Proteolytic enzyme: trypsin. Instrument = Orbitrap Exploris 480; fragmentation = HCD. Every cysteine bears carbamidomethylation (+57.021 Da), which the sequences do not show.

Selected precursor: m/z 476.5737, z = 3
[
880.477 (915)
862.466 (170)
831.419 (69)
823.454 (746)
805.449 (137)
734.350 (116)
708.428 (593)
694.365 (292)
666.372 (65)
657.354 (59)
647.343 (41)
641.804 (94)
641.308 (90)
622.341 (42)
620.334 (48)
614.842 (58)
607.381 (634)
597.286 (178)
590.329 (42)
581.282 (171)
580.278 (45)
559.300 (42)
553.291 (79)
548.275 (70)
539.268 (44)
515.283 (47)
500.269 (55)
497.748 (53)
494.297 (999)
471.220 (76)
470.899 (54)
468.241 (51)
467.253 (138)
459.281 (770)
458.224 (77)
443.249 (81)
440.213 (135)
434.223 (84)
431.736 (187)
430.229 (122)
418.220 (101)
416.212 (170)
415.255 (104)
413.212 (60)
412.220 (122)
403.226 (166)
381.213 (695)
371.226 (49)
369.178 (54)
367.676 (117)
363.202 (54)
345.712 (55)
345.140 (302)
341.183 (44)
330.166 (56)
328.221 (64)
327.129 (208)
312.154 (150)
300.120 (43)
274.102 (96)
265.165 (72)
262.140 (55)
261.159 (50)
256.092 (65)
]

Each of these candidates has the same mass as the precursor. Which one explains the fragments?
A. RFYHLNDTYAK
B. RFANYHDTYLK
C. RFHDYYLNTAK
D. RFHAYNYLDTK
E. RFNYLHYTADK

RFNYLHYTADK, candidate E. Matched b and y ion counts: 5 for A, 1 for B, 1 for C, 1 for D and 13 for E.

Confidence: secure, 99%
Marked peaks:
m/z 262.140: y2
m/z 367.676: y6 2+
m/z 416.212: b6 2+
m/z 418.220: b3
m/z 434.223: y4
m/z 470.899: prec-NH3 3+
m/z 497.748: b7 2+
m/z 539.268: b8-H2O 2+
m/z 548.275: b8 2+
m/z 553.291: a4
m/z 581.282: b4
m/z 597.286: y5
m/z 641.308: b10 2+
m/z 641.804: b10 2+ isotope
m/z 666.372: a5
m/z 694.365: b5
m/z 734.350: y6
m/z 831.419: b6
Probable co-eluting peptide: AGDTILFSK, 2+, precursor 476.26. Ions: b4 345.140, y3 381.213, b5 458.224, y4 494.297, y5 607.381, y6 708.428, y7 823.454, y8 880.477